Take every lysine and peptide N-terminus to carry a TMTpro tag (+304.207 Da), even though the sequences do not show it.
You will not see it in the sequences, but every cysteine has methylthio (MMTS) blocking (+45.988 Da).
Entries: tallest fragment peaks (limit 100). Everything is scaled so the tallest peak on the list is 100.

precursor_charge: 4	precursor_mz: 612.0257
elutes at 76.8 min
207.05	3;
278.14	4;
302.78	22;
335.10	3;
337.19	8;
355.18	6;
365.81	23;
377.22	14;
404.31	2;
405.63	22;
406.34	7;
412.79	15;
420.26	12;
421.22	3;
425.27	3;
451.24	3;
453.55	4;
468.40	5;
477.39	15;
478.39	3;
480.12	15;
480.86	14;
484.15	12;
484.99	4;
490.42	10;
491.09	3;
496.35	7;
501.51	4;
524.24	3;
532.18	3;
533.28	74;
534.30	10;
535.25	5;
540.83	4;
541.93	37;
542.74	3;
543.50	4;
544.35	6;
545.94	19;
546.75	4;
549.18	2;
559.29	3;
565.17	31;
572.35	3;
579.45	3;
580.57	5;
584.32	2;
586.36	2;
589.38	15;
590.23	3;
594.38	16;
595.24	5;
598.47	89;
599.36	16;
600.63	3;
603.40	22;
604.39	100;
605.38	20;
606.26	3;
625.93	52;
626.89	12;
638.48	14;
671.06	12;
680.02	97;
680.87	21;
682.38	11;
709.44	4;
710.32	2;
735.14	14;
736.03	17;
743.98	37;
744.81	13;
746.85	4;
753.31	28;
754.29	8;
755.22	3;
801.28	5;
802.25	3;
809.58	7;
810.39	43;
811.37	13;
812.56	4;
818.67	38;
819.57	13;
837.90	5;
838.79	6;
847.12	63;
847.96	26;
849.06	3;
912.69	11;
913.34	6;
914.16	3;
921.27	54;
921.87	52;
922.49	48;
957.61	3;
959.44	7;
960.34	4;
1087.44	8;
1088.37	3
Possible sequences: {"DIACGCQYLEEN(deam)HFIHR": 0.98}
Calculated monoisotopic mass: 2444.0706 Da; Backbone bonds with an ion: 14 of 16; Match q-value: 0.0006; Protein match: ALK tyrosine kinase receptor (ALK, Q9UM73); Protein positions: 1232-1248; Precursor neutral mass: 2444.074 Da; Residues whose order the peaks leave open: I15-R17
Peak identities:
* 425.27 = y3
* 572.35 = y4
* 709.44 = y5
* 412.79 = y6²⁺
* 477.39 = y7²⁺
* 541.93 = y8²⁺
* 598.47 = y9²⁺
* 680.02 = y10²⁺
* 743.98 = y11²⁺
* 818.67 = y12²⁺
* 847.12 = y13²⁺
* 565.17 = y13³⁺
* 921.27 = y14²⁺
* 638.48 = y15³⁺
* 420.26 = b1
* 533.28 = b2
* 604.39 = b3
* 753.31 = b4
* 810.39 = b5
* 959.44 = b6
* 1087.44 = b7
* 625.93 = b8²⁺
* 682.38 = b9²⁺
* 589.38 = y9-H2O²⁺
* 586.36 = b3-H2O
* 421.22 = b1 isotope
* 534.30 = b2 isotope
* 605.38 = b3 isotope
* 754.29 = b4 isotope
* 960.34 = b6 isotope
* 1088.37 = b7 isotope

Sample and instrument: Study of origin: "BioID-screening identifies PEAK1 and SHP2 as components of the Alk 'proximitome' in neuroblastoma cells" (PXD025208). The sample was taken from Homo sapiens. Conditions of this sample: strain: neuroblastoma cell line expressing inducible ALK-BirA*; material: cells; extract: streptavidin pull-down of biotinylated proteins. Digestion enzyme: trypsin. Instrument used: Orbitrap Fusion Lumos. Fragmentation used: CID. Expect fragment mass errors of up to 0.5 m/z.